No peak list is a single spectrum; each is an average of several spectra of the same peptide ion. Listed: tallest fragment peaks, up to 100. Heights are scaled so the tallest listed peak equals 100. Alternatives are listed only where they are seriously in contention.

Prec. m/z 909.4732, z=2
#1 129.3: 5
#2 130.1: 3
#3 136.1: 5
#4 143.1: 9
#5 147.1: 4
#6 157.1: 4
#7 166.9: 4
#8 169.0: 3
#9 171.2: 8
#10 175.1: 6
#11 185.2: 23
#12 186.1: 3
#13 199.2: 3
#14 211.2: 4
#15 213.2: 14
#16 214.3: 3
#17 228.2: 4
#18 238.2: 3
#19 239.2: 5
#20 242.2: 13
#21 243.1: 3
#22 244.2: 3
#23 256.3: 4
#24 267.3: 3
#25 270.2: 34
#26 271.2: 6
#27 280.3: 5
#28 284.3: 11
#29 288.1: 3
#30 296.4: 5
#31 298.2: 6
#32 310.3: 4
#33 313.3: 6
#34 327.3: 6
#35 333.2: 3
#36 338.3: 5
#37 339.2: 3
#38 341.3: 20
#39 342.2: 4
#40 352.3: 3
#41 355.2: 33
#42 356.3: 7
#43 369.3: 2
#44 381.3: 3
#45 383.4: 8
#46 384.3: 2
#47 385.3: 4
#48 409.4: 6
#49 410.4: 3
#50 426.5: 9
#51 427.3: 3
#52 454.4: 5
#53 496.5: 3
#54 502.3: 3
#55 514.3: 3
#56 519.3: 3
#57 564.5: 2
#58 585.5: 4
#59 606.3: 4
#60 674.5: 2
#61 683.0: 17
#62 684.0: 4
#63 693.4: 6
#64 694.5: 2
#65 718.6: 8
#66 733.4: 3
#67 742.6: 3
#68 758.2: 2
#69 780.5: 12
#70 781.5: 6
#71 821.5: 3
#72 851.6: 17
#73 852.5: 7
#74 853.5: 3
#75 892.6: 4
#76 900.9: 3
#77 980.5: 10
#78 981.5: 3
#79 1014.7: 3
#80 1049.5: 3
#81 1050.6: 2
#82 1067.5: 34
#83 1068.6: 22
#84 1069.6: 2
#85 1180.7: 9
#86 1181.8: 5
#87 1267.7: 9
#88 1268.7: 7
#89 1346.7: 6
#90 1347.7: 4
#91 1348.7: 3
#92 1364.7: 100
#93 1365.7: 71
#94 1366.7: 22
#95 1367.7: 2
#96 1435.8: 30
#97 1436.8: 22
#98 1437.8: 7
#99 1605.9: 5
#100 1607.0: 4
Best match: VLGIAPSISEASSSWTGR (99%)
Monoisotopic mass: 1816.9319 Da; Matched intensity: 63%; Backbone bonds with an ion: 15 of 17; Order not fixed by the main ion series: V1-L2, T16-G17
Marked peaks:
157.1,y_1-H2O
175.1,y_1
185.2,a_2
213.2,b_2
242.2,a_3
270.2,b_3
333.2,y_3
383.4,b_4
384.3,b_4 isotope
426.5,a_5
454.4,b_5
502.3,y_4-NH3
519.3,y_4
606.3,y_5
683.0,y_13^2
693.4,y_6
694.5,y_6 isotope
718.6,y_14^2
780.5,y_7
781.5,y_7 isotope
851.6,y_8
852.5,y_8 isotope
980.5,y_9
981.5,y_9 isotope
1049.5,y_10-H2O
1067.5,y_10
1068.6,y_10 isotope
1180.7,y_11
1181.8,y_11 isotope
1267.7,y_12
1268.7,y_12 isotope
1346.7,y_13-H2O
1364.7,y_13
1365.7,y_13 isotope
1435.8,y_14
1436.8,y_14 isotope
1605.9,y_16
1607.0,y_16 isotope

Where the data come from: Biological source: Zea mays. Fragmentation was done with HCD. Low-resolution MS/MS; allow 0.5 m/z on fragment masses.